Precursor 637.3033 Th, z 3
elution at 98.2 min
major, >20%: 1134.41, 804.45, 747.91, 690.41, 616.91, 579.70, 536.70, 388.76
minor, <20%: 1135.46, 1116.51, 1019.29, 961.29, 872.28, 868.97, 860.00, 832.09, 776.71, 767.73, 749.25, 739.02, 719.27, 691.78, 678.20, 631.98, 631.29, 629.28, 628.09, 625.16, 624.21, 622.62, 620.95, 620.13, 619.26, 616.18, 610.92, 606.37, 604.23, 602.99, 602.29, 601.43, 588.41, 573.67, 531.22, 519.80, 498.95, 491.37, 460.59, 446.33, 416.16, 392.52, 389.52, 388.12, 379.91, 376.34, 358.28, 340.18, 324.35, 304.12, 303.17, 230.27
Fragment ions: 376.34 y(1) +K[TMT6plex], 491.37 y(2) +D, 324.35 y(3)^2+ +R, 388.76 y(4)^2+ +E, 446.33 y(5)^2+ +D, 519.80 y(6)^2+ +F, 588.41 y(7)^2+ +H, 616.91 y(8)^2+ +G, 690.41 y(9)^2+ +F, 460.59 y(9)^3+, 747.91 y(10)^2+ +D, 498.95 y(10)^3+, 804.45 y(11)^2+ +L, 536.70 y(11)^3+, 868.97 y(12)^2+ +E, 579.70 y(12)^3+, 303.17 b(2) +[Acetyl]-ME, 416.16 b(3) +L, 531.22 b(4) +D, 872.28 b(7) +FGH, 1134.41 b(9) +FD, 358.28 y(1)-H2O, 860.00 y(12)-H2O^2+, 573.67 y(12)-H2O^3+, 388.12 a(3), 631.29 precursor-H2O^3+, 1135.46 b(9) M+1
What it could be:
1. [Acetyl]-MELDFGHFDERDK[TMT6plex]	0.99
Monoisotopic mass: 1908.8879 Da | Share of listed intensity explained: 87%

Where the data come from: The sample analysed here came from Mus musculus. The protease used was trypsin. Precursor fragmentation: CID. Fragment m/z values are accurate only to about 0.5.